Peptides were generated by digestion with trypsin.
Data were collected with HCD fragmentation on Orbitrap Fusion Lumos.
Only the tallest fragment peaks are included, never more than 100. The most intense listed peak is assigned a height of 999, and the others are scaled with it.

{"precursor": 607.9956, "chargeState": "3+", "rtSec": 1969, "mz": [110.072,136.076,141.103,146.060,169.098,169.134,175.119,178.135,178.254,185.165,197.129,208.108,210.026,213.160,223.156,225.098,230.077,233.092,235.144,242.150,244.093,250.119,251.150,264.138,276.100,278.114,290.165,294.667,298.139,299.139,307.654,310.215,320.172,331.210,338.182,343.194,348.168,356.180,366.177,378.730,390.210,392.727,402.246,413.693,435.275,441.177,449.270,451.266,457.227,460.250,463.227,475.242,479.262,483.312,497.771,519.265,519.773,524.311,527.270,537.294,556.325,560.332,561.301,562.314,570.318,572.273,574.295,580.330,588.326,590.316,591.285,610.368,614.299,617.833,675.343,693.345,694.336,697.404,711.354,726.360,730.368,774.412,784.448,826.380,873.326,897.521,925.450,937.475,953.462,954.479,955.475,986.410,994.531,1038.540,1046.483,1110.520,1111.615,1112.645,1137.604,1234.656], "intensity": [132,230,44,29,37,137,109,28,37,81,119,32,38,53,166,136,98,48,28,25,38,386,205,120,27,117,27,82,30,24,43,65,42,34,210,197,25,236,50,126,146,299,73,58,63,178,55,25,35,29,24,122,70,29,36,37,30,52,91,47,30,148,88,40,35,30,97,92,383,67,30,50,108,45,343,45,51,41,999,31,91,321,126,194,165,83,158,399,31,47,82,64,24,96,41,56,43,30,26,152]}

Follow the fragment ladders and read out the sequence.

A precursor at m/z 607.9956 with charge 3+ means a neutral mass of 1820.965 Da.

From a start of water plus a proton (19.018), the y ions read from the C-terminal end:
y1 175.119: +156.101 = R
y? 390.210: +215.091 = perhaps N + T, or Q + S (order unknown)
y? 527.270: +137.060 = H
y? 614.299: +87.029 = S
y? 711.354: +97.055 = P
y? 826.380: +115.026 = D
y? 925.450: +99.070 = V
y? 1038.540: +113.090 = L/I
y? 1137.604: +99.064 = V
y? 1234.656: +97.052 = P
Difference between MH+ and the last y ion: 587.32 = an unresolved gap

The b series goes from the N-terminus, and its starting value is a proton (1.007):
b2 251.150: +250.143 = perhaps H + L/I (order unknown)
b3 338.182: +87.032 = S
b4 475.242: +137.060 = H
b5 588.326: +113.084 = L/I
b7 784.448: +196.122 = perhaps P + V (order unknown)

Putting the steps together: [250.143 Da]SHLPVLVDPSH[215.091 Da]R. This is not a full sequence. L is written for L/I.

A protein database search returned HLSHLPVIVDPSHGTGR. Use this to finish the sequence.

The gap of 250.143 is HL, calculated 250.143.
The gap of 215.091 is GTG, calculated 215.091.
The whole peptide comes to 1820.965 Da, against 1820.965 measured.

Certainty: 0.99
Identified fragments: 110.072 [Imm-H], 169.134 [int. PV-CO], 175.119 [y1], 185.165 [int. VI-CO], 197.129 [int. PV], 213.160 [int. VI], 223.156 [a2], 225.098 [int. SH], 251.150 [b2], 264.138 [y5(2+)], 294.667 [b5(2+)], 299.139 [y6-NH3(2+)], 307.654 [y6(2+)], 310.215 [int. LPV], 320.172 [b3-H2O], 338.182 [b3], 343.194 [b6(2+)], 356.180 [y7(2+)], 390.210 [y4], 392.727 [b7(2+)], 413.693 [y8(2+)], 449.270 [b8(2+)], 451.266 [int. LSHL], 457.227 [b4-H2O], 463.227 [y9(2+)], 475.242 [b4], 519.773 [y10(2+)], 524.311 [int. PVIVD], 527.270 [y5], 560.332 [a5], 562.314 [y16(3+)], 570.318 [b5-H2O], 588.326 [b5], 614.299 [y6], 617.833 [y12(2+)], 693.345 [y7-H2O], 711.354 [y7], 784.448 [b7], 826.380 [y8], 925.450 [y9], 1038.540 [y10], 1137.604 [y11], 1234.656 [y12]
Apparently also in the isolation window: NYYVTGDQVR (2+, m/z 607.79): 278.114 [b2], 402.246 [y3], 441.177 [b3], 574.295 [y5], 675.343 [y6], 774.412 [y7], 937.475 [y8]